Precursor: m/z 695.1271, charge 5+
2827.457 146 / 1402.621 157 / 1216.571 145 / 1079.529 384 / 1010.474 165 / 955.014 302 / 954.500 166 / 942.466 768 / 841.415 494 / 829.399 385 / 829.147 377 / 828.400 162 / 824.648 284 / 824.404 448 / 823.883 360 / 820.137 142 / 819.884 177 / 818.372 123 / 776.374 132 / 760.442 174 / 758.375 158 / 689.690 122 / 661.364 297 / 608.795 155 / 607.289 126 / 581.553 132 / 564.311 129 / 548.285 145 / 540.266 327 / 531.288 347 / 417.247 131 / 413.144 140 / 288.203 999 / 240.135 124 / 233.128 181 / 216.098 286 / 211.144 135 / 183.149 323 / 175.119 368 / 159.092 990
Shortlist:
1. YPIEHGVVTNWDDM(ox)EKIWYHTFYNELR, probability 90%
Chemical formula: C161H223N39O46S
Monoisotopic mass: 3470.6030 Da
Precursor mass error: -1.1 ppm
Explained intensity: 52%
Backbone bonds with an ion: 7 of 26
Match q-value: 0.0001
From protein: Beta-actin-like protein 2 (Actbl2, Q8BFZ3)
Species: Mus musculus
Observed mass: 3470.599 Da
Ions assigned:
m/z 159.09: imm. W
m/z 175.12: y1
m/z 183.15: int(PI-CO)
m/z 211.14: int(PI)
m/z 216.10: int(TN)
m/z 233.13: a2
m/z 288.20: y2
m/z 417.25: y3
m/z 531.29: y4
m/z 540.27: y8^2+
m/z 841.42: y6
m/z 942.47: y7
m/z 1079.53: y8

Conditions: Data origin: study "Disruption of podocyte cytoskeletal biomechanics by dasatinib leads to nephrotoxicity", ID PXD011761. The material is from Mus musculus. Conditions of this sample: strain: conditionally immortalized mouse podocyte line; material: differentiated podocytes (cultured cells); treatment: dasatinib; dose: 2 µM; time: 1 h treatment; extract: phosphotyrosine immunoprecipitation, in-gel trypsin digest. Proteolysis was carried out with trypsin. The spectra were recorded on Q Exactive.